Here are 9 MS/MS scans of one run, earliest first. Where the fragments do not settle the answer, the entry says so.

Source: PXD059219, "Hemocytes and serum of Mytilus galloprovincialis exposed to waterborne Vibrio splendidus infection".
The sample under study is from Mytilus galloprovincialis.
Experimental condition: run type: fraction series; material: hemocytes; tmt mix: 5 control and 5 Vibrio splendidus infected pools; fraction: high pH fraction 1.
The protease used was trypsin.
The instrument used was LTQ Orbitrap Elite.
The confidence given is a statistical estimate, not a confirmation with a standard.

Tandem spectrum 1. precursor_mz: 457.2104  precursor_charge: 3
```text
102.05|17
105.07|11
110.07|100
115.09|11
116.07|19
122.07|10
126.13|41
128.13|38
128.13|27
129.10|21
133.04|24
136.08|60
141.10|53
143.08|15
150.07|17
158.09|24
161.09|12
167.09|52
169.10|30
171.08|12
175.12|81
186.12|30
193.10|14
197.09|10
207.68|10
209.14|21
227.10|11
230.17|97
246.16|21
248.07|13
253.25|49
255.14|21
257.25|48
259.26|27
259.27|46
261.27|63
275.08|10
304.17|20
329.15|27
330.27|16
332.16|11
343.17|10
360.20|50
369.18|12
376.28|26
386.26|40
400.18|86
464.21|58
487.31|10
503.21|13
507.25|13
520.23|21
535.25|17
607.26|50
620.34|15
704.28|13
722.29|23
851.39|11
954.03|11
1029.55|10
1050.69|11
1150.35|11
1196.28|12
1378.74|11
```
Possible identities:
1. (+57.02)-YKDALDSC(+57.02)NAR - likely, 70%
2. YK(+57.02)DALDSC(+57.02)NAR - long shot, 5%
3. something unlisted - long shot, 25%
The doubt is over which residue is modified.
Matched peaks, taking the likeliest candidate: 133.04 -> immonium C(cam), 136.08 -> immonium Y, 158.09 -> y1-NH3, 175.12 -> y1, 193.10 -> a1, 246.16 -> y2, 332.16 -> b2-NH3, 343.17 -> y3-NH3, 360.20 -> y3, 464.21 -> b3, 503.21 -> y4-NH3, 507.25 -> a4, 520.23 -> y4, 535.25 -> b4, 607.26 -> y5, 704.28 -> y6-H2O, 722.29 -> y6

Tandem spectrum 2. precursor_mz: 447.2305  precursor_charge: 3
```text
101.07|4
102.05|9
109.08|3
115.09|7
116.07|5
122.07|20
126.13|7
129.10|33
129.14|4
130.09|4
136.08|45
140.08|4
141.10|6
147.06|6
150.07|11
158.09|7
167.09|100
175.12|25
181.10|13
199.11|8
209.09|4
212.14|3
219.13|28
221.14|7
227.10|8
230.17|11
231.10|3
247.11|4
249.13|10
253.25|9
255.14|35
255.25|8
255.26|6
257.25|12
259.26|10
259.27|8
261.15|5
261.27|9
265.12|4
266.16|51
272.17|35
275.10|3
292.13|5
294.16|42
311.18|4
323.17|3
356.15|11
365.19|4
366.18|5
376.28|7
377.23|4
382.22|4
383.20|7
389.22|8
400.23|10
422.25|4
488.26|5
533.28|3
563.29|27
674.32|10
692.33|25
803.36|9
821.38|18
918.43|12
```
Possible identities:
1. H(+57.02)VKPEEYQPR - toss-up, 40%
2. (+57.02)-HVKPEEYQPR - long shot, 30%
3. something unlisted - long shot, 30%
The doubt is over which residue is modified.
Matched peaks, taking the likeliest candidate: 101.07 -> immonium Q, 102.05 -> immonium E, 136.08 -> immonium Y, 158.09 -> y1-NH3, 167.09 -> a1, 175.12 -> y1, 199.11 -> internal PE-CO, 209.09 -> internal PE-H2O, 227.10 -> internal PE, 255.14 -> y2-NH3, 266.16 -> a2, 272.17 -> y2, 292.13 -> internal YQ, 294.16 -> b2, 356.15 -> internal PEE, 382.22 -> y3-H2O, 383.20 -> y3-NH3, 400.23 -> y3, 422.25 -> b3, 563.29 -> y4, 674.32 -> y5-H2O, 692.33 -> y5, 803.36 -> y6-H2O, 821.38 -> y6, 918.43 -> y7

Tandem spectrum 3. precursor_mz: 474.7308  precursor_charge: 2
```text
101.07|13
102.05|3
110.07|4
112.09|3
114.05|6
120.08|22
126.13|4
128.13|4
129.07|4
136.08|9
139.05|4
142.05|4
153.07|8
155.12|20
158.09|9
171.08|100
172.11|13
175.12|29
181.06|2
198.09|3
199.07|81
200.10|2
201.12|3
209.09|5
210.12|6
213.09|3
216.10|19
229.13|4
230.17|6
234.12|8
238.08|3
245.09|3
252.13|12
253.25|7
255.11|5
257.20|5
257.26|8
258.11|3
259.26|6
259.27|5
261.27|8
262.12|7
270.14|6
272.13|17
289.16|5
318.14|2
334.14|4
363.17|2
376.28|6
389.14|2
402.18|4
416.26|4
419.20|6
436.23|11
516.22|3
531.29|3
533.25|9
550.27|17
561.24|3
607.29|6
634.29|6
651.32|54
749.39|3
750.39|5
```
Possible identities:
1. (+26.02)-DGVTNFNR - very likely, 85%
2. something unlisted - long shot, 15%
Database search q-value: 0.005
Matched peaks: 112.09 -> immonium R-NH3, 114.05 -> a1, 120.08 -> immonium F, 142.05 -> b1, 158.09 -> y1-NH3, 171.08 -> a2, 175.12 -> y1, 181.06 -> b2-H2O, 198.09 -> internal TN-H2O, 199.07 -> b2, 201.12 -> internal VT, 216.10 -> internal TN, 234.12 -> internal NF-CO, 262.12 -> internal NF, 270.14 -> a3, 272.13 -> y2-NH3, 289.16 -> y2, 363.17 -> internal TNF, 419.20 -> y3-NH3, 436.23 -> y3, 533.25 -> y4-NH3, 550.27 -> y4, 634.29 -> y5-NH3, 651.32 -> y5, 750.39 -> y6

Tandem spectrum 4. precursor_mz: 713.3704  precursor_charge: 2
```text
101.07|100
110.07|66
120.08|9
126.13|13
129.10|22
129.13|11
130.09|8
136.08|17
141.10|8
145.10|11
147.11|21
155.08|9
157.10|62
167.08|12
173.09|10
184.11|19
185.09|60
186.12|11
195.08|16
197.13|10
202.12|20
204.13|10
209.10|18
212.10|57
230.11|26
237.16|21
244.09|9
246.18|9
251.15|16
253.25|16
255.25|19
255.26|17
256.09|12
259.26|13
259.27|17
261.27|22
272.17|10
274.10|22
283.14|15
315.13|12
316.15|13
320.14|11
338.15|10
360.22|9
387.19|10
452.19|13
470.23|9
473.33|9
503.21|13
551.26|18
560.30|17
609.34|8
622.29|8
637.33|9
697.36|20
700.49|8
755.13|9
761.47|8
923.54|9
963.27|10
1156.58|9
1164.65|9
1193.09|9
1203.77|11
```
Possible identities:
1. (+57.02)-ATASDLLHAENVK - likely, 70%
2. something unlisted - long shot, 30%
Matched peaks: 101.07 -> a1, 110.07 -> immonium H, 129.10 -> y1-H2O, 130.09 -> y1-NH3, 147.11 -> y1, 202.12 -> a2, 212.10 -> b2-H2O, 230.11 -> b2, 246.18 -> y2, 256.09 -> internal ASD-H2O, 274.10 -> internal ASD, 283.14 -> b3-H2O, 315.13 -> internal AEN, 316.15 -> internal SDL, 320.14 -> internal HAE-H2O, 338.15 -> internal HAE, 360.22 -> y3, 387.19 -> internal ASDL, 452.19 -> internal HAEN, 503.21 -> b5, 560.30 -> y5, 697.36 -> y6, 923.54 -> y8

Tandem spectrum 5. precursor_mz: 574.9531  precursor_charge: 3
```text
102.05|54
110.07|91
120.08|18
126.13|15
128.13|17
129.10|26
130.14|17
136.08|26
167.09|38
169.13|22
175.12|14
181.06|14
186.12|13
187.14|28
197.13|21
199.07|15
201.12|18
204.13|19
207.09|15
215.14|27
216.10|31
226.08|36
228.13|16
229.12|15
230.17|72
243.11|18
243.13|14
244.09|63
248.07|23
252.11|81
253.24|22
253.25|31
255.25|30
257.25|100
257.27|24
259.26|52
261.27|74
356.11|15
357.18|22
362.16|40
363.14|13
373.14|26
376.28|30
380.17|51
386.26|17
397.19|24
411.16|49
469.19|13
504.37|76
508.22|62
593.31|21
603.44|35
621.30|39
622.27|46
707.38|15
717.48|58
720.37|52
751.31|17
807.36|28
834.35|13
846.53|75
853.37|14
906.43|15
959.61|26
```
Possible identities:
1. TDH(+57.02)PLVPVSC(+57.02)LNEGK - toss-up, 40%
2. (+57.02)-TDHPLVPVSC(+57.02)LNEGK - long shot, 25%
3. something unlisted - long shot, 35%
The doubt is over which residue is modified.
Matched peaks, taking the likeliest candidate: 102.05 -> immonium E, 110.07 -> immonium H, 129.10 -> y1-H2O, 167.09 -> y3^2, 186.12 -> y2-H2O, 199.07 -> b2-H2O, 204.13 -> y2, 411.16 -> b3, 593.31 -> a5, 621.30 -> b5, 720.37 -> b6, 807.36 -> y7, 906.43 -> y8

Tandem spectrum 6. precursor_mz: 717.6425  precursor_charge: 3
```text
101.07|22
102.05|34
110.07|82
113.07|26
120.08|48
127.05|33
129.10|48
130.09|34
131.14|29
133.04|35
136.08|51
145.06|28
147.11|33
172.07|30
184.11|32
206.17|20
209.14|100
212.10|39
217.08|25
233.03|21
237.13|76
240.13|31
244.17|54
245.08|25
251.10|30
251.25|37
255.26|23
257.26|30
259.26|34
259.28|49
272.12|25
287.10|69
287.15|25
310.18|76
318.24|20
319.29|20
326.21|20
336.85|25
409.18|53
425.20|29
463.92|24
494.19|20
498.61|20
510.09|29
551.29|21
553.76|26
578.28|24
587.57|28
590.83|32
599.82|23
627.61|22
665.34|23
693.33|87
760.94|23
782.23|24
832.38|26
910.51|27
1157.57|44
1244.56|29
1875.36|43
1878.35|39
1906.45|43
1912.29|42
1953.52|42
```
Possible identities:
1. HVGDLGNIDC(+57.02)DMN(+0.98)GNIDYK - likely, 70%
2. HVGDLGNIDC(+57.02)DMNGN(+0.98)IDYK - long shot, 15%
3. something unlisted - long shot, 15%
Matched peaks, taking the likeliest candidate: 110.07 -> immonium H, 129.10 -> y1-H2O, 130.09 -> y1-NH3, 133.04 -> immonium C(cam), 136.08 -> immonium Y, 147.11 -> y1, 209.14 -> a2, 237.13 -> b2, 272.12 -> internal VGD, 287.10 -> internal N(+0.98)GN, 310.18 -> y2, 409.18 -> b4, 425.20 -> y3, 665.34 -> a7, 693.33 -> b7

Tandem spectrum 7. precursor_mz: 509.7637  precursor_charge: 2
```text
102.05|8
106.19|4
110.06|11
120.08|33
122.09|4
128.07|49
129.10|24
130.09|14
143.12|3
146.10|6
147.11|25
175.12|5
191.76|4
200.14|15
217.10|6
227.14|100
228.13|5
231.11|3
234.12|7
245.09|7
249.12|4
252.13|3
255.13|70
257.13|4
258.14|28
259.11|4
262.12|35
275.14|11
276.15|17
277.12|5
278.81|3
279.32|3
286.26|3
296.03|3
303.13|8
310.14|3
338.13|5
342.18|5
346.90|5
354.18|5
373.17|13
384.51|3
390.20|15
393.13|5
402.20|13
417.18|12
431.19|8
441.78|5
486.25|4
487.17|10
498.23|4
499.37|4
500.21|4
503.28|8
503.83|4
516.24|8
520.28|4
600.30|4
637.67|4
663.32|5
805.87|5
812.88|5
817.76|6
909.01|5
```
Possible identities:
1. (+26.02)-VEFNLNEK - very likely, 90%
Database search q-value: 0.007
Matched peaks: 102.05 -> immonium E, 120.08 -> immonium F, 129.10 -> y1-H2O, 130.09 -> y1-NH3, 147.11 -> y1, 200.14 -> internal NL-CO, 227.14 -> a2, 228.13 -> internal NL, 234.12 -> internal FN-CO, 249.12 -> internal EF-CO, 255.13 -> b2, 258.14 -> y2-H2O, 259.11 -> internal EF-H2O, 262.12 -> internal FN, 276.15 -> y2, 277.12 -> internal EF, 342.18 -> internal NLN, 373.17 -> y3-NH3, 390.20 -> y3, 402.20 -> b3, 486.25 -> y4-NH3, 498.23 -> b4-H2O, 503.28 -> y4, 516.24 -> b4, 600.30 -> y5-NH3

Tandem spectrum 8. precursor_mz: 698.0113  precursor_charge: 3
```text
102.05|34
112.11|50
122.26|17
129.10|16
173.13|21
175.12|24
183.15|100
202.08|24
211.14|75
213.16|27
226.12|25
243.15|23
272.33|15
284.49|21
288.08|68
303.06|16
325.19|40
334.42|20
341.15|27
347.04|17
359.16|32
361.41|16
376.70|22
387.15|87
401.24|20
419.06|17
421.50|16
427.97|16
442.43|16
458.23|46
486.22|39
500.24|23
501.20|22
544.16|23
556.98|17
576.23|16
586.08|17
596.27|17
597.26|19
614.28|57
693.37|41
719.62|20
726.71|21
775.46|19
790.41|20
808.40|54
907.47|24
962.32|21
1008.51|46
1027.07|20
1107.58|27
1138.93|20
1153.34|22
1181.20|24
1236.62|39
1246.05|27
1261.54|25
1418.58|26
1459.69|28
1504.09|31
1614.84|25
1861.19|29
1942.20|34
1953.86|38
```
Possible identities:
1. (+26.02)-LANSSDLEEVTVDENKFR - very likely, 90%
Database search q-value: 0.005
Matched peaks: 102.05 -> immonium E, 112.11 -> a1, 175.12 -> y1, 183.15 -> a2, 211.14 -> b2, 325.19 -> b3, 596.27 -> b6-H2O, 597.26 -> b6-NH3, 614.28 -> b6, 693.37 -> y5, 808.40 -> y6, 907.47 -> y7, 1008.51 -> y8, 1107.58 -> y9, 1236.62 -> y10

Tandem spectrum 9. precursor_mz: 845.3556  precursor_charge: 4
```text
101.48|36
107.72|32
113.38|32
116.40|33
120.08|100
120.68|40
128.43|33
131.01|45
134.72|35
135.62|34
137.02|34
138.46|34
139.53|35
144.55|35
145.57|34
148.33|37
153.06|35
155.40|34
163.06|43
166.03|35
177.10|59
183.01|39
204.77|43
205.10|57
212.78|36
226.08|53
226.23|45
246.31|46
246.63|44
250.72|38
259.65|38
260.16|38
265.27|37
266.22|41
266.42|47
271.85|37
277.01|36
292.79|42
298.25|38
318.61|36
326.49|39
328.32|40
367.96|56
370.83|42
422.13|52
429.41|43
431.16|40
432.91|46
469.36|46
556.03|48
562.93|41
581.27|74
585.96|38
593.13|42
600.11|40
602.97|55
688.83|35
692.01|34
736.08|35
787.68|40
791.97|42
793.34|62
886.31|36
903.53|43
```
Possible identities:
1. GFAN(+0.98)GHVHWDDEDSNNENAFGGTLPDGEYGR - long shot, 35%
2. GFANGHVHWDDEDSNNEN(+0.98)AFGGTLPDGEYGR - long shot, 5%
3. GFANGHVHWDDEDSN(+0.98)NENAFGGTLPDGEYGR - long shot, 5%
4. GFANGHVHWDDEDSNN(+0.98)ENAFGGTLPDGEYGR - long shot, 5%
5. something unlisted - toss-up, 50%
Matched peaks, taking the likeliest candidate: 120.08 -> immonium F, 177.10 -> a2, 205.10 -> b2, 431.16 -> b5-NH3, 581.27 -> y5, 793.34 -> y7